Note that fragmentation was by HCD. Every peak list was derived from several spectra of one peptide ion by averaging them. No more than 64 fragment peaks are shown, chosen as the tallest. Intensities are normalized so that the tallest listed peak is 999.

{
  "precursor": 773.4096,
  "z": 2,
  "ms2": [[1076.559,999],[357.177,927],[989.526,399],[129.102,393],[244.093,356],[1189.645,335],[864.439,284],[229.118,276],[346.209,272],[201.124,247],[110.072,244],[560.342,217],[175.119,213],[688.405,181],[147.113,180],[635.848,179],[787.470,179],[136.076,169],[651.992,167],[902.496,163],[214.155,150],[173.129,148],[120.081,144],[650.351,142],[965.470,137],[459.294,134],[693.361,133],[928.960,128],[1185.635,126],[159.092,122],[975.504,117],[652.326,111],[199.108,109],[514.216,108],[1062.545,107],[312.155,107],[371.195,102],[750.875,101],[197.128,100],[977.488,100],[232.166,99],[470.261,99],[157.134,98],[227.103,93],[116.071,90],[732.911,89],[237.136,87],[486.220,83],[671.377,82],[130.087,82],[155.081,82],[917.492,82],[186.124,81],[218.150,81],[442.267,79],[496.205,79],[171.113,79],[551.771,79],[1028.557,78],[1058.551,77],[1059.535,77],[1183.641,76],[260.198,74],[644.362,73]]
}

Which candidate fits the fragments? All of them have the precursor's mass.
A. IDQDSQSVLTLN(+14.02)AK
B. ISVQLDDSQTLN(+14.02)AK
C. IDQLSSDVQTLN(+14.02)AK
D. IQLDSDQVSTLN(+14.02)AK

Option C: IDQLSSDVQTLN(+14.02)AK. Matched fragment ions of the b and y series: 8 for A, 7 for B, 14 for C and 8 for D.

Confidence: very high
Identified fragments: 1076.559 is y10, 357.177 is b3, 989.526 is y9, 129.102 is y1-18, 244.093 is internal DQ, 1189.645 is y11, 229.118 is b2, 346.209 is y3, 201.124 is a2, 560.342 is y5, 688.405 is y6, 147.113 is y1, 787.470 is y7, 902.496 is y8, 650.351 is y12-18(2+), 459.294 is y4, 470.261 is b4, 671.377 is y6-17, 130.087 is y1-17, 218.150 is y2, 442.267 is y4-17, 1058.551 is y10-18, 1059.535 is y10-17